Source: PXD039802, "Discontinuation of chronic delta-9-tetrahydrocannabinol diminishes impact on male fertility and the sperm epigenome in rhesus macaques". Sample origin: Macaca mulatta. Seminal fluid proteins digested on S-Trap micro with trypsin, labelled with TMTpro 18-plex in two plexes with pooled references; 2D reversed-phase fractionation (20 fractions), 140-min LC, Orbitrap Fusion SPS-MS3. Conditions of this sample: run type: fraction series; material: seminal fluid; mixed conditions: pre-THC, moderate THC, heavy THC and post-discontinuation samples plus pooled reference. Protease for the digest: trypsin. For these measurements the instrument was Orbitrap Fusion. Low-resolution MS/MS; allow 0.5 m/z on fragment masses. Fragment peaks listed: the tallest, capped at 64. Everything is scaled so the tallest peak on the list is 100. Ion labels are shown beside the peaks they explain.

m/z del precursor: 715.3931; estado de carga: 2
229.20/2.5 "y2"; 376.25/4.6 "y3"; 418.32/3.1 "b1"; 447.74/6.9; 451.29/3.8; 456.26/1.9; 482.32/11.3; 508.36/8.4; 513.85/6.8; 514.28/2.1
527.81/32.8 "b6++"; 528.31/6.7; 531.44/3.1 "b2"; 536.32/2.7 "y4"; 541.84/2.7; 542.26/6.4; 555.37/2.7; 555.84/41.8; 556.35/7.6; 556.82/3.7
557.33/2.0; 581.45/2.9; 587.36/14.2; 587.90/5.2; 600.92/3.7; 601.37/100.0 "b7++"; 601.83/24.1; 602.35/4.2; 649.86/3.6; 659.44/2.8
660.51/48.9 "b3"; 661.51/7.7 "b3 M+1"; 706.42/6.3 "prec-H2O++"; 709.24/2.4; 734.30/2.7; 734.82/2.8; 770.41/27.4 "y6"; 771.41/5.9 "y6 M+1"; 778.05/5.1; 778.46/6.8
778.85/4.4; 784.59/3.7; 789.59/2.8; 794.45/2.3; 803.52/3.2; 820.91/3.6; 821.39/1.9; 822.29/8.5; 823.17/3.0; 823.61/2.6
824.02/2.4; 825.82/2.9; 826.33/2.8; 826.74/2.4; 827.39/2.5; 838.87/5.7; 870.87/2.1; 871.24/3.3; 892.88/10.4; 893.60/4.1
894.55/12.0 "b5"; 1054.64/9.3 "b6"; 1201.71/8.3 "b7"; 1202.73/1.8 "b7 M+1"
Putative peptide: (tmtpro)-LLEPHC(cam)FPL (0.99)
Calculated monoisotopic mass: 1428.7760 Da | Error: -3.0 ppm | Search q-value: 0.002 | Neutral mass: 1428.772 Da | Stretches of unproven order: P4-H5, P8-L9